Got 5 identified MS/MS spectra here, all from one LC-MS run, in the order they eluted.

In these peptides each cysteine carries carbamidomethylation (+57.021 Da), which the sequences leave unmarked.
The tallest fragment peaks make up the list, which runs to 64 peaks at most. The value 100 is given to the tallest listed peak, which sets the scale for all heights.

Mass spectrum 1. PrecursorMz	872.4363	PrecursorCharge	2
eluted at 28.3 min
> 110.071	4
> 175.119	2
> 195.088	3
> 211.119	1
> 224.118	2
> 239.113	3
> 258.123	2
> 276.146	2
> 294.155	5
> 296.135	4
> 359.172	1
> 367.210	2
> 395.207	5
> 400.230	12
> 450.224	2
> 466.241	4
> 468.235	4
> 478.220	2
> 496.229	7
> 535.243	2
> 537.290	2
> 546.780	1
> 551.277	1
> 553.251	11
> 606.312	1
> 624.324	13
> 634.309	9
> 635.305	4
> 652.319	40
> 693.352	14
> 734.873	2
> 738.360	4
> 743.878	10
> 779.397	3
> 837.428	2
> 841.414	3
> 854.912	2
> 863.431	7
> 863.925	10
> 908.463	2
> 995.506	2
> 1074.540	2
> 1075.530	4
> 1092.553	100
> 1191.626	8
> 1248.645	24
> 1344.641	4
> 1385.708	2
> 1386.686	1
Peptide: WATHGVPSAVNSHPQR (confidence 99%)
Precursor mass error: -1.2 ppm
Source protein: Glutamine--fructose-6-phosphate aminotransferase [isomerizing] 2 (GFPT2, O94808)
What each peak is:
175.119 y1
400.230 y3
537.290 y4
624.324 y5
738.360 y6
837.428 y7
908.463 y8
995.506 y9
1092.553 y10
546.780 y10 2+
1191.626 y11
1248.645 y12
1385.708 y13
693.352 y13 2+
743.878 y14 2+
779.397 y15 2+
258.123 b2
359.172 b3
496.229 b4
553.251 b5
652.319 b6
1344.641 b13
606.312 y5-H2O
1074.540 y10-H2O
1075.530 y10-NH3
734.873 y14-H2O 2+
478.220 b4-H2O
535.243 b5-H2O
634.309 b6-H2O
468.235 a4
863.431 precursor-H2O 2+
863.925 precursor-NH3 2+
195.088 int(HG)
211.119 int(TH-CO)
239.113 int(TH)
294.155 int(HGV)
296.135 int(THG)
110.071 imm H

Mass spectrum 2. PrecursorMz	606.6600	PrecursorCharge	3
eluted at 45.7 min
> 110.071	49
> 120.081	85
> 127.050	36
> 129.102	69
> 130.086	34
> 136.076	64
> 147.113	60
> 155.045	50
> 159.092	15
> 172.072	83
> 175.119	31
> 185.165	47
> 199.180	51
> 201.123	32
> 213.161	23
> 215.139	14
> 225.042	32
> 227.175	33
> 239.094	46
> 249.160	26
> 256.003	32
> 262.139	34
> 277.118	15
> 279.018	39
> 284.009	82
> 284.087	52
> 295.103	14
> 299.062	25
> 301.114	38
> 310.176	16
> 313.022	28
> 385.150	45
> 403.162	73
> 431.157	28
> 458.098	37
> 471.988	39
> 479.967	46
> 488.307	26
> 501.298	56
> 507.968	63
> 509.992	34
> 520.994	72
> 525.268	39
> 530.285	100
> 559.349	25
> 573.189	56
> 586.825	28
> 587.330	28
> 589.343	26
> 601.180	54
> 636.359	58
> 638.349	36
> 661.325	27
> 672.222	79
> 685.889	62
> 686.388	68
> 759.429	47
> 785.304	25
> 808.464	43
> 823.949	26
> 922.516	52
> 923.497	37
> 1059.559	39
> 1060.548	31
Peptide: GNEFVVIHNGIITNYK (confidence 90%)
Precursor mass error: +6.0 ppm
Source protein: Glutamine--fructose-6-phosphate aminotransferase [isomerizing] 2 (GFPT2, O94808)
What each peak is:
147.113 y1
310.176 y2
525.268 y4
638.349 y5
808.464 y7
1059.559 y9
530.285 y9 2+
586.825 y10 2+
636.359 y11 2+
685.889 y12 2+
759.429 y13 2+
823.949 y14 2+
172.072 b2
301.114 b3
129.102 y1-H2O
130.086 y1-NH3
155.045 b2-NH3
284.087 b3-NH3
431.157 b4-NH3
110.071 imm H
120.081 imm F
136.076 imm Y
587.330 y10 2+ iso1
686.388 y12 2+ iso1

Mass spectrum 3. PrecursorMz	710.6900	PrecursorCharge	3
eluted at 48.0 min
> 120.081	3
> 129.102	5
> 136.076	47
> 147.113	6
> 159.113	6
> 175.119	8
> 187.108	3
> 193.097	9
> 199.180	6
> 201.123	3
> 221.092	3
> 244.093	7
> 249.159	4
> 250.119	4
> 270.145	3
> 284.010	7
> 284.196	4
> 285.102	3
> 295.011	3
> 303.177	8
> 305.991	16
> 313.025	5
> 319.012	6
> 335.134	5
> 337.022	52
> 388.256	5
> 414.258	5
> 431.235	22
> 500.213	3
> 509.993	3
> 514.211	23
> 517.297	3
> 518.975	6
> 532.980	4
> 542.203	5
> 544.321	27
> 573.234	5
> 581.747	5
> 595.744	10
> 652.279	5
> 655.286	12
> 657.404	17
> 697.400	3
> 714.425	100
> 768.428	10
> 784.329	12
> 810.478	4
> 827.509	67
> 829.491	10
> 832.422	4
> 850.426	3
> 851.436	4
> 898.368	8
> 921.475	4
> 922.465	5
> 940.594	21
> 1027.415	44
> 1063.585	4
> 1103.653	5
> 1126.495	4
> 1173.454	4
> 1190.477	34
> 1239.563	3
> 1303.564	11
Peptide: M[Oxidation]HEQIENEYIIGLLQQR (confidence 99%)
Precursor mass error: -4.4 ppm
Source protein: F-box/LRR-repeat protein 5 (FBXL5, Q9UKA1)
What each peak is:
175.119 y1
303.177 y2
431.235 y3
544.321 y4
657.404 y5
714.425 y6
827.509 y7
414.258 y7 2+
940.594 y8
1103.653 y9
285.102 b2
542.203 b4
655.286 b5
784.329 b6
898.368 b7
1027.415 b8
514.211 b8 2+
1190.477 b9
595.744 b9 2+
1303.564 b10
652.279 b10 2+
850.426 b14 2+
697.400 y6-NH3
810.478 y7-NH3
1173.454 b9-NH3
1239.563 b10-CH4SO
244.093 int(EN)
284.196 int(IIG)
136.076 imm Y

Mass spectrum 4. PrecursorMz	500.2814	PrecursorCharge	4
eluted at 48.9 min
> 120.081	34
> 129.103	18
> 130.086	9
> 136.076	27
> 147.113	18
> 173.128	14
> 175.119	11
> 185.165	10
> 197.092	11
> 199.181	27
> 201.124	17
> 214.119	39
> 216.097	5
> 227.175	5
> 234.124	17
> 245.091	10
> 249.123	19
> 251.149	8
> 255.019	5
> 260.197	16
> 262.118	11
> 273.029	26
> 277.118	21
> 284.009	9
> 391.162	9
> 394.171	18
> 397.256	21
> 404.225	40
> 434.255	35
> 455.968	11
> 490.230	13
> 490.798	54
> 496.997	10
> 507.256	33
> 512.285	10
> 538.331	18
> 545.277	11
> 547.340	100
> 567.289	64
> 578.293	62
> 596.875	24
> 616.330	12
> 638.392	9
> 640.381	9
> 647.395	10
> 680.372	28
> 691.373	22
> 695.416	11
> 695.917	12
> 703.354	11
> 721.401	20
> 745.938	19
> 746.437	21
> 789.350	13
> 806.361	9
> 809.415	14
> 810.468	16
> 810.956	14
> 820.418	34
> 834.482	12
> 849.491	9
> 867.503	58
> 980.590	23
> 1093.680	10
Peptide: VNFETNTVLLGGLKDHLK (confidence 99%)
Precursor mass error: +1.0 ppm
Source protein: Glutamine--fructose-6-phosphate aminotransferase [isomerizing] 2 (GFPT2, O94808)
What each peak is:
147.113 y1
260.197 y2
397.256 y3
512.285 y4
640.381 y5
867.503 y8
434.255 y8 2+
980.590 y9
490.798 y9 2+
1093.680 y10
547.340 y10 2+
596.875 y11 2+
647.395 y12 2+
214.119 b2
490.230 b4
806.361 b7
129.103 y1-H2O
130.086 y1-NH3
849.491 y8-H2O
538.331 y10-H2O 2+
638.392 y12-H2O 2+
695.416 y13-H2O 2+
745.938 y14-H2O 2+
746.437 y14-NH3 2+
810.956 y15-NH3 2+
197.092 b2-NH3
789.350 b7-NH3
173.128 int(TV-CO)
199.181 int(LL-CO)
201.124 int(TV)
216.097 int(TN)
227.175 int(LL)
234.124 int(NF-CO)
249.123 int(FE-CO)
251.149 int(HL)
262.118 int(NF)
277.118 int(FE)
391.162 int(NFE)
120.081 imm F
695.917 y13-H2O 2+ iso1

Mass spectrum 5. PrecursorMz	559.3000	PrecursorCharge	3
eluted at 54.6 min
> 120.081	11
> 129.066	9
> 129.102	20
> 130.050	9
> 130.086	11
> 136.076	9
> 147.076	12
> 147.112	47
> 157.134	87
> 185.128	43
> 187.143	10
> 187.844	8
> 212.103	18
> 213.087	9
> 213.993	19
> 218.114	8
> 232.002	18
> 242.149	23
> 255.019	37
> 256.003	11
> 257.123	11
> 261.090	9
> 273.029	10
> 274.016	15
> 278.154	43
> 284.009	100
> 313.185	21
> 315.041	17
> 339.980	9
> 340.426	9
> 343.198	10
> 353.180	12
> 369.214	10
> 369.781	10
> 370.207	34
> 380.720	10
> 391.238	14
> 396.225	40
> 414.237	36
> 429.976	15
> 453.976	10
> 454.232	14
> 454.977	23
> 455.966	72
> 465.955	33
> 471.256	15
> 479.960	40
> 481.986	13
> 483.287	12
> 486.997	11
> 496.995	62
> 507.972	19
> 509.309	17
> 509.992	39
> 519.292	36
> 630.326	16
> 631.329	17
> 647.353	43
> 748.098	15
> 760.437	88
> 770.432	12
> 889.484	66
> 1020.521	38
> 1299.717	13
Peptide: AIQTLQMELQQIMK at M+1 (confidence 85%); other (confidence 15%)
Source protein: Glutamine--fructose-6-phosphate aminotransferase [isomerizing] 2 (GFPT2, O94808)
What each peak is:
147.112 y1
278.154 y2
391.238 y3
519.292 y4
647.353 y5
760.437 y6
380.720 y6 2+
889.484 y7
1020.521 y8
631.329 y10 2+
185.128 b2
313.185 b3
414.237 b4
129.102 y1-H2O
130.086 y1-NH3
630.326 y5-NH3
396.225 b4-H2O
509.309 b5-H2O
157.134 a2
242.149 int(IQ)
257.123 int(QQ)
261.090 int(ME)
343.198 int(IQT)
370.207 int(LQQ)
471.256 int(QTLQ)

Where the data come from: The sample was obtained from Homo sapiens. Protease used: trypsin. How were the ions fragmented? By HCD.